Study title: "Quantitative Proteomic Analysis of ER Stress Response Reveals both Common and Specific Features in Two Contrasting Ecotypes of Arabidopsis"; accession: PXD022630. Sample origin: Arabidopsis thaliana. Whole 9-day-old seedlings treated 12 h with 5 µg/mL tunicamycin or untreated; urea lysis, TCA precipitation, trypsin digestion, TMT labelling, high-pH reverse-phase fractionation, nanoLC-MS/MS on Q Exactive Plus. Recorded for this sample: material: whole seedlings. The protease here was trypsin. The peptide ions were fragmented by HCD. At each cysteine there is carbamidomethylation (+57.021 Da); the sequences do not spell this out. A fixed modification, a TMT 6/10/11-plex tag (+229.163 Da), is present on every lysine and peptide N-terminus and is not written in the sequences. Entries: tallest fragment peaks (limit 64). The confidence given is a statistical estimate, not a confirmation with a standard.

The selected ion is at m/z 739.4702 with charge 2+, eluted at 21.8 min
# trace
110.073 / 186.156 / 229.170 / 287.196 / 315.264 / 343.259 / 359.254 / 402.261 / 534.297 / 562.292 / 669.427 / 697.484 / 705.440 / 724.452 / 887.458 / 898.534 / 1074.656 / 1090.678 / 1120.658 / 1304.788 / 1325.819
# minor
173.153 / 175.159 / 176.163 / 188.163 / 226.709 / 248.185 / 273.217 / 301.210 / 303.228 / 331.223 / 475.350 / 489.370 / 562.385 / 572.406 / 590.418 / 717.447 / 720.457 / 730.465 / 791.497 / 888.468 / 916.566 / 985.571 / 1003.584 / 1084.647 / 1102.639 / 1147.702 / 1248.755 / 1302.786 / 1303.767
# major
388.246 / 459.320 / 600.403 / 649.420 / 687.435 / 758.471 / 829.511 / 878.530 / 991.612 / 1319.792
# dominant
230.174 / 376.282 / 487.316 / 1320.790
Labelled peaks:
* 376.282 = y(1) +K
* 475.350 = y(2) +V
* 562.385 = y(3) +S
* 649.420 = y(4) +S
* 720.457 = y(5) +A
* 791.497 = y(6) +A
* 878.530 = y(7) +S
* 991.612 = y(8) +L
* 1090.678 = y(9) +V
* 1147.702 = y(10) +G
* 331.223 = b(1) +T
* 388.246 = b(2) +G
* 487.316 = b(3) +V
* 600.403 = b(4) +L
* 687.435 = b(5) +S
* 758.471 = b(6) +A
* 829.511 = b(7) +A
* 1003.584 = b(9) +SS
* 1102.639 = b(10) +V
* 359.254 = y(1)-NH3
* 669.427 = b(5)-H2O
* 898.534 = b(8)-H2O
* 985.571 = b(9)-H2O
* 1084.647 = b(10)-H2O
* 303.228 = a(1)
* 459.320 = a(3)
* 572.406 = a(4)
* 1074.656 = a(10)
* 730.465 = precursor-H2O(2+)
* 230.174 = tag ion
Leading candidate: TGVLSAASSVK
Estimated probability: 0.99
Modified residues: only the fixed ones; Chemical formula: C59[13C]8H118N14[15N]2O20; Calculated mass: 1476.8917 Da; Precursor error: +23.1 ppm; Share of listed intensity explained: 69%; Measured neutral mass: 1476.926 Da